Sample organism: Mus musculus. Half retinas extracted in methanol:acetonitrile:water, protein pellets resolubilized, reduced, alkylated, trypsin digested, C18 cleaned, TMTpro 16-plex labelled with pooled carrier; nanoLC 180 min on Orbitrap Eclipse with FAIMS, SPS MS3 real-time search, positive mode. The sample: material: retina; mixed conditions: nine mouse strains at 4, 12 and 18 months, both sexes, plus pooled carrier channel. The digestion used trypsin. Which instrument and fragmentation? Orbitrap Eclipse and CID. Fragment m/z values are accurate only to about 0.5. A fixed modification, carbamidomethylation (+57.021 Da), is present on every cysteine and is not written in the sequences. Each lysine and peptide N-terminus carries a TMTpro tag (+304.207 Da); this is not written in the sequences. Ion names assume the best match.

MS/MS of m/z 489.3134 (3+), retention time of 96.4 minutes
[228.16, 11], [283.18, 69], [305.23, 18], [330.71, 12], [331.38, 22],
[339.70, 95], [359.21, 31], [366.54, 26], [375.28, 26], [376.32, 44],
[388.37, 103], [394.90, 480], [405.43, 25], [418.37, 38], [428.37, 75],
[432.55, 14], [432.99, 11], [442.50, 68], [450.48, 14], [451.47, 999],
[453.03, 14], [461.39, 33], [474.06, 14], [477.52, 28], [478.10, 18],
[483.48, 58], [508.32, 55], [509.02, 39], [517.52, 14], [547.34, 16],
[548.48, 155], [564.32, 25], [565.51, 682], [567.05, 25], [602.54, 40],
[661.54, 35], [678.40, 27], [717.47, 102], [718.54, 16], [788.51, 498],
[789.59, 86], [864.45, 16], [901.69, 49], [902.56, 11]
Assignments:
565.51,y2
678.40,y3
339.70,y3++
375.28,y4++
376.32,b1
602.54,b3
717.47,b4
788.51,b5
394.90,b5++
901.69,b6
508.32,b7++
548.48,y2-NH3
661.54,y3-NH3
442.50,b6-H2O++
461.39,a2
451.47,y1 or b6++
483.48,p-H2O+++
718.54,b4 M+1
789.59,b5 M+1
902.56,b6 M+1
Proposed sequence: ALLDALNK - near certain, 99%
Chemical formula: C54[13C]14H118N12[15N]4O18
Theoretical neutral mass: 1464.9161 Da
Mass error: +1.5 ppm
Cleavages seen: 6 of 7
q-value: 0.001
Source protein: Regulator of G-protein signaling 9-binding protein (Rgs9bp, Q148R9)
Position in protein: 8-15
Organism: Mus musculus
Measured neutral mass: 1464.918 Da